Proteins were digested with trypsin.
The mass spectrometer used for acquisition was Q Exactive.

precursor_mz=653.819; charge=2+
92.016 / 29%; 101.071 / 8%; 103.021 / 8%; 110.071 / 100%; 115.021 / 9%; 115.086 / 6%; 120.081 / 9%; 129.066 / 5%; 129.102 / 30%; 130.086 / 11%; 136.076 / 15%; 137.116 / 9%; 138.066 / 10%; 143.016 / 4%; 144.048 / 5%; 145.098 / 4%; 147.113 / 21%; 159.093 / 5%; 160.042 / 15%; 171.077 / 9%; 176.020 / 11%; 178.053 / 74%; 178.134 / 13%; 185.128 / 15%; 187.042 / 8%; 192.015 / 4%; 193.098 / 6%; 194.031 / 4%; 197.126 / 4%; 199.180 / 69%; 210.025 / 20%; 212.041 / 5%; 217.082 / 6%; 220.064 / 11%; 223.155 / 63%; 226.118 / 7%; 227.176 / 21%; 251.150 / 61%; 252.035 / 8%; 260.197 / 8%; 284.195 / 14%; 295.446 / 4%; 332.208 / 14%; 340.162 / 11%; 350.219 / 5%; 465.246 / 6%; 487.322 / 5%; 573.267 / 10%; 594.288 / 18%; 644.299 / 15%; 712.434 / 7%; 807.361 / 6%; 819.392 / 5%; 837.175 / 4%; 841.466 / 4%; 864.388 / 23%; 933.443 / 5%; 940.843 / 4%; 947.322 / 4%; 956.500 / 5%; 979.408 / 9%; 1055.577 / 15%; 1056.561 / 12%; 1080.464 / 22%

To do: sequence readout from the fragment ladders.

The precursor ion at m/z 653.819 carries charge 2+, so its neutral mass is 1305.623 Da.

For the y series, read from the C-terminus and start from water plus a proton (19.018):
y1 185.128: +166.110 = R(+10.01)
y2 284.195: +99.067 = V
y4 573.267: +289.072 = a gap consistent with C(+57.02) + E
y5 644.299: +71.032 = A
y6 807.361: +163.062 = Y
y7 864.388: +57.027 = G
y8 979.408: +115.020 = D
y9 1080.464: +101.056 = T
Gap from the last y ion to MH+: 226.17 = a mass that would fit L/I + L/I

These steps get as far as <226.17>TDGYA<289.072>VR(+10), leaving the gaps open.

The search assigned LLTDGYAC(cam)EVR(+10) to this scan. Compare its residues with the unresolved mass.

226.17 Da is LL, whose residues add up to 226.168.
289.072 Da is C(cam)E, whose residues add up to 289.073.
The peptide's calculated mass is 1305.626 Da.

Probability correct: 99%
Peak annotations:
136.076: immonium Y
185.128: y1
199.180: a2
227.176: b2
284.195: y2
573.267: y4
644.299: y5
807.361: y6
864.388: y7
979.408: y8
1080.464: y9